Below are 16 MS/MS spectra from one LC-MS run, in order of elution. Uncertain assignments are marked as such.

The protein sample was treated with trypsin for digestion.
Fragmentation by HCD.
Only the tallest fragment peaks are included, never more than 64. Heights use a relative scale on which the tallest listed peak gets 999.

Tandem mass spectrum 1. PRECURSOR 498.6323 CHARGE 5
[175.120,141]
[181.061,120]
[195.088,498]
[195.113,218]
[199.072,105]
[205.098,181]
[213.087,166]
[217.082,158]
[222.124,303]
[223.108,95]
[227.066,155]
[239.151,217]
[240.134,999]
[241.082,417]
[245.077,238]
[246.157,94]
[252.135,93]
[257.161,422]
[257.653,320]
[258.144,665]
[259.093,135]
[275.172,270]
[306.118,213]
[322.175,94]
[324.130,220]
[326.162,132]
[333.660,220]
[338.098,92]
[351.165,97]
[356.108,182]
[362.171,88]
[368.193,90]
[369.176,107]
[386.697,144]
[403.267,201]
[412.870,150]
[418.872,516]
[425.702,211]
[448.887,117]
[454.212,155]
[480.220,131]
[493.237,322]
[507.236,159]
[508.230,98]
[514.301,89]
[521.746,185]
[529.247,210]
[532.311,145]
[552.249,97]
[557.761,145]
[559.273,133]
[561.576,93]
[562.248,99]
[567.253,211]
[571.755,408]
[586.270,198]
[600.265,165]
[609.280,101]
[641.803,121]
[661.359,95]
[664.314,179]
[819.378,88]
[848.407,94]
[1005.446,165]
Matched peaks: y2 +QK 275.172, y3 +K 403.267, y4 +E 532.311, y5 +E 661.359, b2 +HG 195.088, b3 +E 324.130, b5(2+) +WR 333.660, b7(2+) +PS 425.702, b8(2+) +Y 507.236, b9(2+) +E 571.755, b10(2+) +K[+57.0215] 664.314, b13(3+) +QED 567.253, y2-18 257.161, y2-17 258.144, y4-18 514.301, y4-18(2+) 257.653, y5-18(2+) 322.175, y6-18(2+) 386.697, b3-18 306.118
Top hit: HGEWRPSYEK[+57.0215]QEDEEEKQK (confidence 60%); or HGEWRPSYE[+57.0215]KQEDEEEKQK (confidence 5%); or none of these (confidence 35%)

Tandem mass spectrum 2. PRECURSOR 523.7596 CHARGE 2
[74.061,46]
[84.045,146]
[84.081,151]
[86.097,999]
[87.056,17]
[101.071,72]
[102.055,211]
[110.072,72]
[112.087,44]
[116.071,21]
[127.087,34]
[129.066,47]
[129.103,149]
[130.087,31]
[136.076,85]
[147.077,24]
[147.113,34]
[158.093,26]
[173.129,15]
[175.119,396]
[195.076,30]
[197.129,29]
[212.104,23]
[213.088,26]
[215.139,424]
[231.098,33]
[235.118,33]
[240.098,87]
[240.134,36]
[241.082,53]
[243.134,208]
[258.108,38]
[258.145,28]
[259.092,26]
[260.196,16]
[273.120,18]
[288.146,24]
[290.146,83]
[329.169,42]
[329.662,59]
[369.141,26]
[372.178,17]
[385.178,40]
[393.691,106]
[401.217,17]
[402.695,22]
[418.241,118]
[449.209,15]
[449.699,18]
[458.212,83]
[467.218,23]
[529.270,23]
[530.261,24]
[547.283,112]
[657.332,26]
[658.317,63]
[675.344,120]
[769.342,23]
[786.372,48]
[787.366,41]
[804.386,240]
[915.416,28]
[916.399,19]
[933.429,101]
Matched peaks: y1 +R 175.119, y2 +D 290.146, y3 +K 418.241, y4 +E 547.283, y5 +Q 675.344, y6 +E 804.386, y6(2+) 402.695, y7 +E 933.429, y7(2+) 467.218, b2 +LE 243.134, b3 +E 372.178, y1-17 158.093, y2-17 273.120, y3-17 401.217, y4-18 529.270, y4-17 530.261, y5-18 657.332, y5-17 658.317, y5-18(2+) 329.169, y5-17(2+) 329.662, y6-18 786.372, y6-17 787.366, y6-18(2+) 393.691, y7-18 915.416, y7-17 916.399, y7-18(2+) 458.212, a2 215.139, internal EE-28 231.098, internal EQ-18 240.098, internal EK-18 240.134, internal EE-18 241.082, internal EQ 258.108, internal EK 258.145, internal EE 259.092, immonium E-18 84.045, immonium K-17 84.081, immonium L/I 86.097, immonium Q 101.071, immonium E 102.055, immonium R-17 112.087
Top hit: LEEQEKDR (confidence 99%)
Calculated monoisotopic mass: 1045.5040 Da; Mass error: +0.6 ppm

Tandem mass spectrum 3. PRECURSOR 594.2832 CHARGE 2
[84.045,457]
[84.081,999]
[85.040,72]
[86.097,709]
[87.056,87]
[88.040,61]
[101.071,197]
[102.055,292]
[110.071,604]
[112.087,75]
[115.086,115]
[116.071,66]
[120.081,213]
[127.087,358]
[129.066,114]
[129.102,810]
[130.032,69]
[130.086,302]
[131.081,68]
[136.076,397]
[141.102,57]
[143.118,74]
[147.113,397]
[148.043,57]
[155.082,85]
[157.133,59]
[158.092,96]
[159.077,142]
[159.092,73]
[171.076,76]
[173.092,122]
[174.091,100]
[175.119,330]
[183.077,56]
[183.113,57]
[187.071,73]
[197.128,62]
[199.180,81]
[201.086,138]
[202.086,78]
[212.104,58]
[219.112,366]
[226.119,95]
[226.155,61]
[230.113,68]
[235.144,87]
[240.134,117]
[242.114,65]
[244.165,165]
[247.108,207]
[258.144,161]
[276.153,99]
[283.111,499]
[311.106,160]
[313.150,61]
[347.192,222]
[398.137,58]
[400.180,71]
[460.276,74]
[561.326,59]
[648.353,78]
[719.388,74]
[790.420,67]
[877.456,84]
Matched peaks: no ion series assigned
Top hit: unidentified

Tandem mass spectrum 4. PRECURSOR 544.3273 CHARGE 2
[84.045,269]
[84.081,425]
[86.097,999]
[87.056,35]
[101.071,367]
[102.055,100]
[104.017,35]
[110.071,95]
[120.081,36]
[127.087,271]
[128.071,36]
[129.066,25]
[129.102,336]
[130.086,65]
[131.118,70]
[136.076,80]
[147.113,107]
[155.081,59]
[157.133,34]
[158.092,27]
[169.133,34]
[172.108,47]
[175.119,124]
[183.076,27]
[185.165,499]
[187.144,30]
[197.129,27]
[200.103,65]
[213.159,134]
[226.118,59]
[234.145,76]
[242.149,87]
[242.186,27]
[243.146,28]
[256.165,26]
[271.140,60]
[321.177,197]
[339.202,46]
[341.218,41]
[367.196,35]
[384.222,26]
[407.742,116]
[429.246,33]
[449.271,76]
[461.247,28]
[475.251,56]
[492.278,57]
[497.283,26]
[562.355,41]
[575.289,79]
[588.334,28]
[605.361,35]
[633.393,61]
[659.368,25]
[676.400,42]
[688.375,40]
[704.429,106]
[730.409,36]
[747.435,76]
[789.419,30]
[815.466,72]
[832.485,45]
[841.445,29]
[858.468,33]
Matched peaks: y1 +K 147.113, y2 +S 234.145, y3 +S 321.177, y4 +K[+43.0058] 492.278, y5 +L 605.361, y6 +A 676.400, y7 +A 747.435, b2 +VL 213.159, b3 +Q 341.218, y1-18 129.102, y1-17 130.086, y4-17 475.251, y5-17 588.334, y6-17 659.368, y7-17 730.409, y8-17 858.468, y8-18(2+) 429.246, a2 185.165, internal QA-28 172.108, internal QA 200.103, internal LQ 242.149, internal AAL 256.165, internal QAA 271.140, internal LQAA 384.222, immonium Q-17 84.045, immonium K-17 84.081, immonium L/I 86.097, immonium Q 101.071
Top hit: VLQAALK[+43.0058]SSK (confidence 85%); or none of these (confidence 15%)
Calculated monoisotopic mass: 1086.6397 Da; Mass error: +0.3 ppm

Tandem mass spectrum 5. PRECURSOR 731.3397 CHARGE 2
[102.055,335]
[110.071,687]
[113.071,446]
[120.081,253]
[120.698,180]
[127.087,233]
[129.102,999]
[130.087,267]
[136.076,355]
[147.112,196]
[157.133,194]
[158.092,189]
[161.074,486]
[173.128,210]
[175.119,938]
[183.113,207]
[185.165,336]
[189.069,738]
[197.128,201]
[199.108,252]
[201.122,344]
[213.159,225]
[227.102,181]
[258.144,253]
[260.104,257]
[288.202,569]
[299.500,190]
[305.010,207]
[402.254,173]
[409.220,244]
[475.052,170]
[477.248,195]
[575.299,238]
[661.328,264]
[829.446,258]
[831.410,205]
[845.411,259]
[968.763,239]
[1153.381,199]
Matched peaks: y1 +K 147.112, y4 +C[+71.0371]GV 477.248, y6 +SP 661.328, y8 +PS 845.411, b2 +GM 189.069, b3 +A 260.104, y1-18 129.102, y1-17 130.087, a2 161.074, immonium E 102.055
Top hit: GMAIEDPSSPC[+71.0371]GVK (confidence 35%); or none of these (confidence 65%)

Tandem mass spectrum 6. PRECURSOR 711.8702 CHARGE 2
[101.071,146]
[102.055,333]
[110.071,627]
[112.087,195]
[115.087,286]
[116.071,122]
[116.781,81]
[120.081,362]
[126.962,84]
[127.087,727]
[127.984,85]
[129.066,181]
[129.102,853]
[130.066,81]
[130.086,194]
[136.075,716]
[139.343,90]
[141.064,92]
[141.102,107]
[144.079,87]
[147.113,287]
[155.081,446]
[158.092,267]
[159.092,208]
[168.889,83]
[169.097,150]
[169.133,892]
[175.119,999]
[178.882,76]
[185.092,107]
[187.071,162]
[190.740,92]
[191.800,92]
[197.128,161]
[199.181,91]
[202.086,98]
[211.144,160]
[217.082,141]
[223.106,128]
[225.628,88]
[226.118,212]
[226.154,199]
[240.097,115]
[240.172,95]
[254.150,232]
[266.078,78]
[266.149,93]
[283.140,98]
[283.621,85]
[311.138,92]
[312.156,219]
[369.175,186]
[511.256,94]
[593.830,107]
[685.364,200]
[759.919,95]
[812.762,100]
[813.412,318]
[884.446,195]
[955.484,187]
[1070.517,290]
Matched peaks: y1 +R 175.119, y7 685.364, y9 +GA 813.412, y10 +A 884.446, y11 +A 955.484, y12 +D 1070.517, b3 +VGP 254.150, y1-17 158.092, a2 129.102, a3 226.154, internal GAP 226.118, internal PVD 312.156, internal GPVD 369.175, immonium R-17 112.087
Top hit: VGPVDAAGAPLGAGDR (confidence 90%)
Calculated monoisotopic mass: 1421.7263 Da; Mass error: -0.3 ppm

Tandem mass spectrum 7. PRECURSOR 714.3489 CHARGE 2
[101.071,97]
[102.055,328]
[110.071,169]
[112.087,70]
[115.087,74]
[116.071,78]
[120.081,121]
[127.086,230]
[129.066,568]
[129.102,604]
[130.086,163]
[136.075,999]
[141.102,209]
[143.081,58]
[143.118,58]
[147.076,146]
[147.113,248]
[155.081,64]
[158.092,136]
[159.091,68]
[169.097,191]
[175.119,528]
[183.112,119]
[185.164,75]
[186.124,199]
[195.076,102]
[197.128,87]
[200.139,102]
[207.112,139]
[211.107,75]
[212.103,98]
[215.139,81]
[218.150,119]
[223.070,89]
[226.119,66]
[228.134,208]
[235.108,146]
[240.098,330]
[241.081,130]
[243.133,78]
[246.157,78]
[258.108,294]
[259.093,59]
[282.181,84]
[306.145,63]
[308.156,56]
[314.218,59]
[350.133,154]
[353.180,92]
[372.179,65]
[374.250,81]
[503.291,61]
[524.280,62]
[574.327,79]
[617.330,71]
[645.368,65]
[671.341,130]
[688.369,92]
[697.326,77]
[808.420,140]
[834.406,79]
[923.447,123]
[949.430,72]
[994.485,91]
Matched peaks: no ion series assigned
Top hit: no confident match

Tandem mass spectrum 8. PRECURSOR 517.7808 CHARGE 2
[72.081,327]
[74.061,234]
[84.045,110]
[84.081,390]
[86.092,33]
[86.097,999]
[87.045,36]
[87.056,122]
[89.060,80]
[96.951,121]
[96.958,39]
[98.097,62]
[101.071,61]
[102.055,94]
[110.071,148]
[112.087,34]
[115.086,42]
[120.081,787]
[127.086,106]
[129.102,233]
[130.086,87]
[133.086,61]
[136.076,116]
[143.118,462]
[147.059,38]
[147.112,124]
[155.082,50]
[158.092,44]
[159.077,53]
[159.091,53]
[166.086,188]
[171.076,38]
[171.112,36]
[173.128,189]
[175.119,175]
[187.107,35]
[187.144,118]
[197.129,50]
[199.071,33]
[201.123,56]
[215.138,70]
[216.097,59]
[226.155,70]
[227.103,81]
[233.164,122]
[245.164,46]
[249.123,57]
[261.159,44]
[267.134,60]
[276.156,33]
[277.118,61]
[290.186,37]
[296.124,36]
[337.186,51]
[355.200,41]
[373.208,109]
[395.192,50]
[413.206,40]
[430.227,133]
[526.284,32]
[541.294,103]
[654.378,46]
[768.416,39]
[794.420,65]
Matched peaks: y1 +F 166.086, y2 +T 267.134, b2 +KP 226.155, b3 +E 355.200, b5 +SV 541.294, b6 +L 654.378, b7 +N 768.416, y2-18 249.123, b3-18 337.186, internal PESV 413.206, internal PESVL 526.284, immonium V 72.081, immonium T 74.061, immonium E-18 84.045, immonium K-17 84.081, immonium L/I 86.097, immonium N 87.056, immonium E 102.055, immonium F 120.081
Top hit: KPESVLNTF (confidence 80%); or none of these (confidence 20%)

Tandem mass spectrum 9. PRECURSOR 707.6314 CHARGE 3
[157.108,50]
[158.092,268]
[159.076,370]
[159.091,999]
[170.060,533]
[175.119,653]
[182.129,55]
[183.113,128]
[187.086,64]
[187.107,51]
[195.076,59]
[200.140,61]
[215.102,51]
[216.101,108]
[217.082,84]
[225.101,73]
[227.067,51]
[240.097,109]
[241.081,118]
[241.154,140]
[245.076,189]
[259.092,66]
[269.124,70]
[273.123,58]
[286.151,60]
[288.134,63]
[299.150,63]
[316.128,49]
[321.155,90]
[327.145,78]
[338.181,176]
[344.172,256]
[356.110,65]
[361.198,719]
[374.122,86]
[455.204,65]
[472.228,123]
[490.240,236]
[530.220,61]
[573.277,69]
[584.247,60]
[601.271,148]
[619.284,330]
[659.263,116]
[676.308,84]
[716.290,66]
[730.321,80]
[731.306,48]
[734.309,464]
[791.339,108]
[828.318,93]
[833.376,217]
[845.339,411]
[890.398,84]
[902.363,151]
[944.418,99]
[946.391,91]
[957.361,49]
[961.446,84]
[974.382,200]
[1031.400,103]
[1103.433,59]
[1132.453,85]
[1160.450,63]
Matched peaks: no ion series assigned
Top hit: unknown

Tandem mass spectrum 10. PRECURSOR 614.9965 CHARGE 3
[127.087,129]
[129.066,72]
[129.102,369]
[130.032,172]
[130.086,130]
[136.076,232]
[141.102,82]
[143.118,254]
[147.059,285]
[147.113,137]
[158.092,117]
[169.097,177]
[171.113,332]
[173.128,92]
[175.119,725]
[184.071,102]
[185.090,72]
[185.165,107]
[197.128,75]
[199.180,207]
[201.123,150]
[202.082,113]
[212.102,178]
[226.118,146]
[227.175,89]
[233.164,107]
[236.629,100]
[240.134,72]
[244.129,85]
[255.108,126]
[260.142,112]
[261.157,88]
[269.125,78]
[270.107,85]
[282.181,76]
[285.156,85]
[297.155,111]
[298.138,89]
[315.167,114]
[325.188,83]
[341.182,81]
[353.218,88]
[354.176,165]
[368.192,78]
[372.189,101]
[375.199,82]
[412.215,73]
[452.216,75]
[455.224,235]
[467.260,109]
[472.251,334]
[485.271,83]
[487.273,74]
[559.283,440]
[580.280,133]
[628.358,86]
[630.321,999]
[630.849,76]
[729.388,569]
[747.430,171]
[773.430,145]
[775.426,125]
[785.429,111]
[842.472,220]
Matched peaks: y1 +R 175.119, y3 +AE 375.199, y4 +P 472.251, y4(2+) 236.629, y5 +S 559.283, y6 +A 630.321, y7 +V 729.388, y8 +L 842.472, b2 +VA 171.113, b3 +N 285.156, b4 +S 372.189, b5 +I 485.271, y1-17 158.092, y4-17 455.224, b4-18 354.176, b5-18 467.260, a2 143.118, internal GA 129.066, internal PA-28 141.102, internal PA 169.097, internal SI-28 173.128, internal NS-18 184.071, internal SP 185.090, internal II-28 199.180, internal SI 201.123, internal NS 202.082, internal II 227.175, internal NSI-18 297.155, internal PAE 298.138, internal NSI 315.167
Top hit: VANSIIGATC[+71.0371]LVASPAER (confidence 70%); or none of these (confidence 30%)

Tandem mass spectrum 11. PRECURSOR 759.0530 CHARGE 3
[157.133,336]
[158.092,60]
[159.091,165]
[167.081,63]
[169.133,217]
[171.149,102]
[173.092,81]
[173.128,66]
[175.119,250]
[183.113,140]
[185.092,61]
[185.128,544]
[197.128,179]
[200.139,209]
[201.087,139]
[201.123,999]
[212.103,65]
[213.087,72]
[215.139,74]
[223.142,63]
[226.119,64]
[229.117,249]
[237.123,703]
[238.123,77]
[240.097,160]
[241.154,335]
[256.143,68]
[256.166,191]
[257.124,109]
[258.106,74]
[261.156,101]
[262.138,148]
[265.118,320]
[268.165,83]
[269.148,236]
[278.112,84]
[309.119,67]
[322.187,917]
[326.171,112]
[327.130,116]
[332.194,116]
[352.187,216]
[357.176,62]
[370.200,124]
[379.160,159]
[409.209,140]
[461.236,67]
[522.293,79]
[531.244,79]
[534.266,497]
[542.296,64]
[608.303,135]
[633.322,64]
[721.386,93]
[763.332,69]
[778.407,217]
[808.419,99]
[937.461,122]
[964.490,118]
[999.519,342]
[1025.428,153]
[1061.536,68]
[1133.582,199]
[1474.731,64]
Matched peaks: y2 +DK 262.138, y3 +F 409.209, y4 +L 522.293, y6 +AQ 721.386, y7 +G 778.407, y8 +W 964.490, y9 +P 1061.536, y14 1474.731, b2 +DI 229.117, y5-17 633.322, y6-18(2+) 352.187, a2 201.123, internal GAQ 257.124, internal PSAT 357.176, immonium W 159.091
Top hit: DIEQSVKPSATGPWGAQLFDK as its M+1 isotope (confidence 90%)
Calculated monoisotopic mass: 2273.1328 Da

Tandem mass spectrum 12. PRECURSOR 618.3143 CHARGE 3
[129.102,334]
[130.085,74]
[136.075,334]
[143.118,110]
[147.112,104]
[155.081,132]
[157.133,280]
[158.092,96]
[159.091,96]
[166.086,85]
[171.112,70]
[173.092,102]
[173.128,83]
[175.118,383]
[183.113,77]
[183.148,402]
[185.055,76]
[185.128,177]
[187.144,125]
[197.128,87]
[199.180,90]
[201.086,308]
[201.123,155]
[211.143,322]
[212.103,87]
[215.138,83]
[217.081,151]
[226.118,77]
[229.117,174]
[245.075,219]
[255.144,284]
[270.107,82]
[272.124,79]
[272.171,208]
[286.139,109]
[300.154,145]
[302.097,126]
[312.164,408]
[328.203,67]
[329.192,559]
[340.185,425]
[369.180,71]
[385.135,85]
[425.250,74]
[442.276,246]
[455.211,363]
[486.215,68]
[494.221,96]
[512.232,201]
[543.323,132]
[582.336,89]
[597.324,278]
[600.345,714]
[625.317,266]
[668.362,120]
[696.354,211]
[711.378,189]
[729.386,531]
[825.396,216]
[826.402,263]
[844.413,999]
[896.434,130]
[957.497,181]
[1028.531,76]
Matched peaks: y1 +R 175.118, y2 +P 272.171, y3 +G 329.192, y4 +I 442.276, y5 +T 543.323, y6 +G 600.345, y7 +E 729.386, y8 +D 844.413, y9 +I 957.497, y10 +A 1028.531, b2 +PL 211.143, b3 +E 340.185, b4 +D 455.211, b5 +G 512.232, b6 +L 625.317, b7 +A 696.354, b8 +E 825.396, b9 +A 896.434, y1-17 158.092, y2-17 255.144, y3-17 312.164, y4-17 425.250, y6-18 582.336, y7-18 711.378, y8-18 826.402, b5-18 494.221, a2 183.148, a6 597.324, a7 668.362, internal GL-28 143.118, internal GP 155.081, internal LA-28 157.133, internal GL 171.112, internal AE-28 173.092, internal LA 185.128, internal TI-28 187.144, internal TI-18 197.128, internal AE 201.086, internal ID-28 201.123, internal TI 215.138, internal ED-28 217.081, internal ID 229.117, internal ED 245.075, internal AEA 272.124, internal DGL 286.139, internal AID 300.154, internal EDG 302.097
Top hit: PLEDGLAEAIDEGTIGPR (confidence 99%)
Calculated monoisotopic mass: 1851.9214 Da; Mass error: -0.2 ppm

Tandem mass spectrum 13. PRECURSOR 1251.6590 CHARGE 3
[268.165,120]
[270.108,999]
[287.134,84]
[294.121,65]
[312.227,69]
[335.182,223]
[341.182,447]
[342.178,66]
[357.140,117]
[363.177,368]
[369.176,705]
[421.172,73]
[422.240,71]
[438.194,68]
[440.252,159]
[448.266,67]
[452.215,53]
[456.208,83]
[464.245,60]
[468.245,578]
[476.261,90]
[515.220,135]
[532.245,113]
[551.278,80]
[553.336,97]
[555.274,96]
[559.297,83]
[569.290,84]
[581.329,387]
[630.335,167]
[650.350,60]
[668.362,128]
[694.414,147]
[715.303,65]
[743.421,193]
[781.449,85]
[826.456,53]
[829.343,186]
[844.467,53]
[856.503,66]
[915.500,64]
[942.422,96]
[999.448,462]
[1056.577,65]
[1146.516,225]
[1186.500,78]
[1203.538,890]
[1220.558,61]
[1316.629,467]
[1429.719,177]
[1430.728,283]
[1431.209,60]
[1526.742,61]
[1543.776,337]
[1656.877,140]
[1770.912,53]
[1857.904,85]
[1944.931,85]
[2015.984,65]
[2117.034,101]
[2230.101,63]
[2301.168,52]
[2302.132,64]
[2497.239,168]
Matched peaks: no ion series assigned
Top hit: none found

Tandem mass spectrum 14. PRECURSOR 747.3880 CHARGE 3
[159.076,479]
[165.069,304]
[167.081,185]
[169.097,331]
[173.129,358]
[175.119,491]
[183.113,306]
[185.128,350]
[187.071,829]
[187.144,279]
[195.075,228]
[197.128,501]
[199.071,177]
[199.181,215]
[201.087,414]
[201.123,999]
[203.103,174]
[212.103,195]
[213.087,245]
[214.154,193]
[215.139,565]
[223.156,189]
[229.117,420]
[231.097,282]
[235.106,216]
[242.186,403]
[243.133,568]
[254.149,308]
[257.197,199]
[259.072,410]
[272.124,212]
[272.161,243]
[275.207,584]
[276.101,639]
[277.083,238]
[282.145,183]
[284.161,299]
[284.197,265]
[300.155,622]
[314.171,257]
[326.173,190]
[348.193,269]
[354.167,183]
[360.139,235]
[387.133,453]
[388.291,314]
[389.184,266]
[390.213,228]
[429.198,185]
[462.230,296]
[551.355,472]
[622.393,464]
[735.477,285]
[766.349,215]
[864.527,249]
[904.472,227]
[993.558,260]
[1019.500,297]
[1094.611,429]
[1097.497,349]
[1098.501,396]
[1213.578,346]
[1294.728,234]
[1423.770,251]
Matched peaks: y1 +R 175.119, y4 +EAS 462.230, y8 904.472, y9 +D 1019.500, y11 +GH 1213.578, b2 +GE 187.071, b3 +I 300.155, b3-18 282.145, a2 159.076, a3 272.161
Top hit: GEILTSLAELGHDLTLDEASR (confidence 90%)
Calculated monoisotopic mass: 2239.1332 Da; Mass error: +4.0 ppm
Likely co-fragmented peptide: ADLEM[+15.9949]QIESLTEELAYLKK, charge 3, m/z 747.38; its peaks: y2 275.207, y3 388.291, b4 429.198, y4 551.355, y5 622.393, y6 735.477, y8 993.558, y9 1094.611, y11 1294.728, y12 1423.770

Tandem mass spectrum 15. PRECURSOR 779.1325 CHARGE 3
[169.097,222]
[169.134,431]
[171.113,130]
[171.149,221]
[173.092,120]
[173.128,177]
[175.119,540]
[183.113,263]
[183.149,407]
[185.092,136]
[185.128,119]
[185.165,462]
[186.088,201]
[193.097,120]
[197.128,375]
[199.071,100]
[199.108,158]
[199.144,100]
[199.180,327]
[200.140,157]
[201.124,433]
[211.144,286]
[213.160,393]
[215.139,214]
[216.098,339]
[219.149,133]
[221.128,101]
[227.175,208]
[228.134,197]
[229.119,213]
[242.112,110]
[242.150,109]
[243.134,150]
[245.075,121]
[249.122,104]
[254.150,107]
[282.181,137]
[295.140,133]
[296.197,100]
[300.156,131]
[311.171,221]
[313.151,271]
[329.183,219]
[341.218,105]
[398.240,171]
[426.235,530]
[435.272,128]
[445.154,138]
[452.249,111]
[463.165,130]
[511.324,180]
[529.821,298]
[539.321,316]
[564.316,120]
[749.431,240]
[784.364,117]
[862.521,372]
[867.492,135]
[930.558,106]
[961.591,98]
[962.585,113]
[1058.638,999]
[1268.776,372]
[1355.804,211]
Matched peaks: y1 +R 175.119, y3 +IF 435.272, y4 +E 564.316, y5 +K[+57.0215] 749.431, y6 +L 862.521, y7 +V 961.591, y8 +P 1058.638, y8(2+) 529.821, y10 +PL 1268.776, y11 +S 1355.804, b2 +LP 211.144, b4 +TN 426.235, b5 +I 539.321, b8 +LSQ 867.492, a2 183.149, a4 398.240, a5 511.324, internal PTN-18 295.140, internal TNI-18 311.171, internal PTN 313.151, internal TNI 329.183, internal NIL 341.218
Top hit: LPTNILSQISPLPVLK[+57.0215]EIFR (confidence 75%); or none of these (confidence 25%)

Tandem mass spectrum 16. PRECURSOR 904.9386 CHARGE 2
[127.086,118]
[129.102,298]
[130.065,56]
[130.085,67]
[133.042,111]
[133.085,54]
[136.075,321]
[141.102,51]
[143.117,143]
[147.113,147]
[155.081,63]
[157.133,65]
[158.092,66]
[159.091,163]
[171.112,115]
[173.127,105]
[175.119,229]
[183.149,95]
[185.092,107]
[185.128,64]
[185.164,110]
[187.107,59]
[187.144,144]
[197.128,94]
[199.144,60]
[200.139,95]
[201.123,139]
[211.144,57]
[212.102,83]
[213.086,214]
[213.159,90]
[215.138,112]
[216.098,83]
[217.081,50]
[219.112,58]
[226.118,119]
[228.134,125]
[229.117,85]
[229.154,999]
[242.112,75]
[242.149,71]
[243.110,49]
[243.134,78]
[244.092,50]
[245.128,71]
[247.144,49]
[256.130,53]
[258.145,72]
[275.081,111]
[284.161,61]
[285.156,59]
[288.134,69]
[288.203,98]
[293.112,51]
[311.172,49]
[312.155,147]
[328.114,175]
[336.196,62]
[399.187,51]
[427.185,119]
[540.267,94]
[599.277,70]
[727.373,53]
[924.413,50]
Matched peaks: y2 +PL 229.154, b2 +DP 213.086, b3 +D 328.114, b4 +V 427.185, b5 +L 540.267, y2-18 211.144, b8-18 924.413, a2 185.092, a4 399.187, internal SGL 258.145, internal PDV 312.155, immonium W 159.091
Top hit: DPDVLDTWFSSGLFPL (confidence 75%); or none of these (confidence 25%)